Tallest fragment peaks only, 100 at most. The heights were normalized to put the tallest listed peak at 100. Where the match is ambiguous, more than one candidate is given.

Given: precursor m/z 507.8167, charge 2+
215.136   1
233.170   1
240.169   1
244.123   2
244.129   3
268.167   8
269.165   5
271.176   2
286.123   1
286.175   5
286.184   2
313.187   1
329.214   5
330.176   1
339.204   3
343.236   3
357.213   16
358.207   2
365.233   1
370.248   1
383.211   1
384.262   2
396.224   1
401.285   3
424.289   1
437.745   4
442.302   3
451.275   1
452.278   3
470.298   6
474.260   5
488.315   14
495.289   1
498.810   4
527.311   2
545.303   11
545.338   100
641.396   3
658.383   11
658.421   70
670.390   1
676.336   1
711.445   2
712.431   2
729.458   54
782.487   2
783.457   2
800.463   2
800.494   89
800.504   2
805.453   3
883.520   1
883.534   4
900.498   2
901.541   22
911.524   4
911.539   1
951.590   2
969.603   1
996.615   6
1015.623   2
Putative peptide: LTAAIGSLLR (very strong, 99%)
Modifications: none
Formula: C45H83N13O13
Theoretical neutral mass: 1013.6233 Da
Bonds covered: 7 of 9
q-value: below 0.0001
From protein: Proton-translocating NADH-quinone oxidoreductase, chain L (Amuc_1606, B2ULN9)
Position in protein: 571-580
Organism: Akkermansia muciniphila
Precursor neutral mass: 1013.619 Da
Order not fixed by the main ion series: L8-R10
Peak identities: y3 = 401.29; y4 = 488.32; y5 = 545.34; y6 = 658.42; y7 = 729.46; y7²⁺ = 365.23; y8 = 800.49; y9 = 901.54; y9²⁺ = 451.28; b2 = 215.14; b3 = 286.18; b4 = 357.21; b5 = 470.30; b6 = 527.31; y2-NH3 = 271.18; y3-NH3 = 384.26; y6-NH3 = 641.40; y7-H2O = 711.45; y7-NH3 = 712.43; y8-H2O = 782.49; y9-H2O = 883.53; b3-H2O = 268.17; b4-H2O = 339.20; a4 = 329.21; a5 = 442.30; parent-H2O²⁺ = 498.81; internal-TAA = 244.13; internal-AAIG = 313.19

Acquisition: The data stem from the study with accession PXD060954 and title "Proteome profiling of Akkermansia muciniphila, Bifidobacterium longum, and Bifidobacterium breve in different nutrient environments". The material is from Akkermansia muciniphila ATCC BAA-835. Digested with trypsin. These spectra were measured on timsTOF Pro.